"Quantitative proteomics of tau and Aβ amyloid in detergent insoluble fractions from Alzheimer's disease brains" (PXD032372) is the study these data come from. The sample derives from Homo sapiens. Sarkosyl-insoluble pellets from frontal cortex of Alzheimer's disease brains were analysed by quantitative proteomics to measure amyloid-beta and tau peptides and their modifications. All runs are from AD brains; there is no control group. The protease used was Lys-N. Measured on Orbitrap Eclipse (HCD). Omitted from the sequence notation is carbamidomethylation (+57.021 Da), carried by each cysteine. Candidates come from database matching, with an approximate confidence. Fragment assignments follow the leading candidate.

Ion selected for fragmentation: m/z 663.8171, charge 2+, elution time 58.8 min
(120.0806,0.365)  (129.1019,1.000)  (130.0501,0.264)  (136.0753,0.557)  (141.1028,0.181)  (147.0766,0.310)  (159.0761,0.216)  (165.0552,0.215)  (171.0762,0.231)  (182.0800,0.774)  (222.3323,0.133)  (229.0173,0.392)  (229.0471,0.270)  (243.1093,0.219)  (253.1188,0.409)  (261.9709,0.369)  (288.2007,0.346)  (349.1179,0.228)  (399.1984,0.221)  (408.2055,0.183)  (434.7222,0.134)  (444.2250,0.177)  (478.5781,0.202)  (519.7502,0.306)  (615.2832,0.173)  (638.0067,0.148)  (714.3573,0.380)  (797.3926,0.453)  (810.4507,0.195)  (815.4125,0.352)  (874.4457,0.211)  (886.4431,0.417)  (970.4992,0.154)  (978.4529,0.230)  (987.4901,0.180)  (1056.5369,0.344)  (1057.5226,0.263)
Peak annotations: 182.0800 y1 +Y, 253.1188 y2 +A, 615.2832 b5, 714.3573 b6 +V, 815.4125 b7 +T, 408.2055 b7++, 886.4431 b8 +A, 987.4901 b9 +T, 797.3926 b7-H2O, 399.1984 b7-H2O++, 434.7222 b8-H2O++, 136.0753 immonium Y
Top candidate: KGWQDVTATSAY
Probability correct: 99%
Chemical formula: C59H87N15O20; Calculated monoisotopic mass: 1325.6252 Da; Precursor mass error: -4.2 ppm; Explained intensity: 38%; Bond coverage: 7 of 11; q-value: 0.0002; Protein match: Tumor protein D52 (TPD52, P55327); Measured neutral mass: 1325.620 Da; Order taken from the database: K1-D5